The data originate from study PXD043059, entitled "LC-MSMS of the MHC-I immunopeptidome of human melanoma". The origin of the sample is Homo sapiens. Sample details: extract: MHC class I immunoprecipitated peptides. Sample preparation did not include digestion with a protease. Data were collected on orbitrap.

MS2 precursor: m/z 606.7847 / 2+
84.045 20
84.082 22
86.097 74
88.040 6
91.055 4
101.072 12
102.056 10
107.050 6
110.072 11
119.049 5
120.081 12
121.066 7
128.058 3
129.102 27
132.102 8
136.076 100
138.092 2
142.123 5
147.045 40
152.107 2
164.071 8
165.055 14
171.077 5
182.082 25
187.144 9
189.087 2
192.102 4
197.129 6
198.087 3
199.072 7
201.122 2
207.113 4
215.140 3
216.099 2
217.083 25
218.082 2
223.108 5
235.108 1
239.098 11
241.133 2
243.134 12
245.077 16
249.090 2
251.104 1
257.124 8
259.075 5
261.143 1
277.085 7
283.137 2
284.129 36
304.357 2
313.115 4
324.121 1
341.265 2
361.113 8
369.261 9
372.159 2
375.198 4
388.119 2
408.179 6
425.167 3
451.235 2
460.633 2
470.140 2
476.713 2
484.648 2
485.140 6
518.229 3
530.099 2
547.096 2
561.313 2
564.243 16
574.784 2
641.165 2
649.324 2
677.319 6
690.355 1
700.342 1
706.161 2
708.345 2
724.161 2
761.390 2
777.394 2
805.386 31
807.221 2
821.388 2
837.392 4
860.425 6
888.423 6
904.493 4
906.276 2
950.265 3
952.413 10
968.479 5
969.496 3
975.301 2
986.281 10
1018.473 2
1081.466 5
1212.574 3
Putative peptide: DEYRIQM[Oxidation]EL
Estimated probability: 99%
Monoisotopic mass: 1211.5492 Da | Mass error: +4.6 ppm | Source protein: Autophagy-related protein 2 homolog B (ATG2B, Q96BY7) | Taxon: Homo sapiens | Order not fixed by the main ion series: D1-E2, Y3-R4
Peaks accounted for:
| m/z | ion |
|---|---|
| 84.045 | imm. E-18 |
| 86.097 | imm. L/I |
| 88.040 | a1 |
| 101.072 | imm. Q |
| 102.056 | imm. E |
| 132.102 | y1 |
| 136.076 | imm. Y |
| 217.083 | a2 |
| 243.134 | y2-18 |
| 245.077 | b2 |
| 249.090 | int(M[Oxidation]E-28) |
| 259.075 | int(M[Oxidation]E-18) |
| 261.143 | y2 |
| 277.085 | int(M[Oxidation]E) |
| 408.179 | y3 |
| 476.713 | b7(2+) |
| 518.229 | y4-18 |
| 561.313 | int(YRIQ) |
| 564.243 | b4 |
| 574.784 | precursor-64(2+) |
| 649.324 | y5 |
| 677.319 | b5 |
| 777.394 | a6 |
| 805.386 | b6 |
| 888.423 | b7-64 |
| 904.493 | y7-64 |
| 952.413 | b7 |
| 968.479 | y7 |
| 1081.466 | b8 |